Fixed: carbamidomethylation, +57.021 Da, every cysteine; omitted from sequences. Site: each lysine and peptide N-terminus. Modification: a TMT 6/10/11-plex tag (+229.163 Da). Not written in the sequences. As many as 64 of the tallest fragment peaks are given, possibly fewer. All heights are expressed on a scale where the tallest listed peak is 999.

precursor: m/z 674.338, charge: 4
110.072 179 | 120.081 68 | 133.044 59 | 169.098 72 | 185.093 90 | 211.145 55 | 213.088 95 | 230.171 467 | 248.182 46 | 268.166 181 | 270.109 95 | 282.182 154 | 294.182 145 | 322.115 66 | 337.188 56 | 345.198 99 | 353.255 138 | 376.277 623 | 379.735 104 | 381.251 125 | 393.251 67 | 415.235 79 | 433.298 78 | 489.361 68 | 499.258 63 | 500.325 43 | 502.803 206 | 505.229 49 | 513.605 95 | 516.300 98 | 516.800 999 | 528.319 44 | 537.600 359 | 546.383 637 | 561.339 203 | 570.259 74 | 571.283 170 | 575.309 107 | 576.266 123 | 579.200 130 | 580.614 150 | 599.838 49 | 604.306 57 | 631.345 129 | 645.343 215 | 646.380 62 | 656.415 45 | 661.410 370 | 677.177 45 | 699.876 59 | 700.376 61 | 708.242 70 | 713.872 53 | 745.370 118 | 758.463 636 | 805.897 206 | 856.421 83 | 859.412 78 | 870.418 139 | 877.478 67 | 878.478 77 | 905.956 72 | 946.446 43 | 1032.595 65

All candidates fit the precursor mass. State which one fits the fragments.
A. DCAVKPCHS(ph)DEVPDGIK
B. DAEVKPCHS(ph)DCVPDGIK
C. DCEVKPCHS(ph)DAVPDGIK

Selected: A, DCAVKPCHS(ph)DEVPDGIK.

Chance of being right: 99%
Interpreted peaks:
- Imm-H, 110.07
- Imm-C(cam), 133.04
- int(PD-CO), 185.09
- int(PD), 213.09
- intact tag, 230.17
- int(PDG), 270.11
- b1+, 345.20
- y1+, 376.28
- y5++, 379.74
- y2+, 489.36
- b2+, 505.23
- b5++, 516.80
- y3+, 546.38
- b10+++, 570.26
- b3+, 576.27
- b7++, 645.34
- y4+, 661.41
- int(PCHS(ph)D), 677.18
- b8++, 713.87
- y5+, 758.46
- b10-H3PO4++, 805.90
- b11-H3PO4++, 870.42
- b5+, 1032.60